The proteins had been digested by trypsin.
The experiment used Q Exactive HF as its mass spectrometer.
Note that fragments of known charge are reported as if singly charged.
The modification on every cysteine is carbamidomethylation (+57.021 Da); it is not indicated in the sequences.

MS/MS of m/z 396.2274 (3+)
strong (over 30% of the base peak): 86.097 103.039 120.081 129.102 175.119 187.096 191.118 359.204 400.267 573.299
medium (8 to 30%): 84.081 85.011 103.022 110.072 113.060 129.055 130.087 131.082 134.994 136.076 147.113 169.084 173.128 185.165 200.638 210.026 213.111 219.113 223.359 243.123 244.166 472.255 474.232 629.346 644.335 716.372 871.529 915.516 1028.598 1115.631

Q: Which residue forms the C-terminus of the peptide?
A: R (arginine).

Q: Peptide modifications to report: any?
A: No, none.

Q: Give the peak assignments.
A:
175.119: y1
400.267: y3
200.638: y3++
915.516: y7
1028.598: y8
1115.631: y9
131.082: a2
244.166: a3
84.081: imm. K-NH3
86.097: imm. L/I
120.081: imm. F

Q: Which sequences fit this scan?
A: ASLFPRDPKR
Confidence: 0.98

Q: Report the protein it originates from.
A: Aspartate--tRNA ligase, cytoplasmic (DPS1, P04802, Saccharomyces cerevisiae), residues 545 to 554.

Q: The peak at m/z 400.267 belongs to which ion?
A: m/z 400.267 is assigned as y3, that is, the last 3 residues (PKR), charge 1+.